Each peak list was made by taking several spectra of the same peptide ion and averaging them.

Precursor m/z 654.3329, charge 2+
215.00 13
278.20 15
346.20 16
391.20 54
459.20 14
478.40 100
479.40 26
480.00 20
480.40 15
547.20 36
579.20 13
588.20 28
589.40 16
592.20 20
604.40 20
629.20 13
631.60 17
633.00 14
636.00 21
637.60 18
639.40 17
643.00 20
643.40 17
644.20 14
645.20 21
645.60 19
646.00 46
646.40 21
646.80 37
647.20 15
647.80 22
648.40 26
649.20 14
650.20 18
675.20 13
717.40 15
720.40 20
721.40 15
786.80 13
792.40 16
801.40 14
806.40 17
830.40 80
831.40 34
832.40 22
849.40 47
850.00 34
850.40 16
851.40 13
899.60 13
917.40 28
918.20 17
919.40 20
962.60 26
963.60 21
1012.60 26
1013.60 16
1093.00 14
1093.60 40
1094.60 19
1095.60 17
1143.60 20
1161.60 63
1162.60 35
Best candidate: DVMLEELSLMK
Estimated confidence: 99%
Elemental formula: C56H98N12O19S2; Intensity explained: 51%; Cleavages seen: 9 of 10
Fragment assignments:
478.40 y4
830.40 b7
1161.60 b10
391.20 y3
849.40 y7
1093.60 y9
547.20 y9++
1162.60 b10 13C
831.40 b7 13C
588.20 b5
917.40 b8
1012.60 b9-H2O
479.40 y4 13C
962.60 y8
645.20 p-H2O++
1143.60 b10-H2O
720.40 y6
1094.60 y9 13C
346.20 b3
1013.60 b9-H2O 13C
717.40 b6
278.20 y2
459.20 b4
215.00 b2

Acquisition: Biological source: Danio rerio. The fragments were produced by CID. Expect fragment mass errors of up to 0.5 m/z.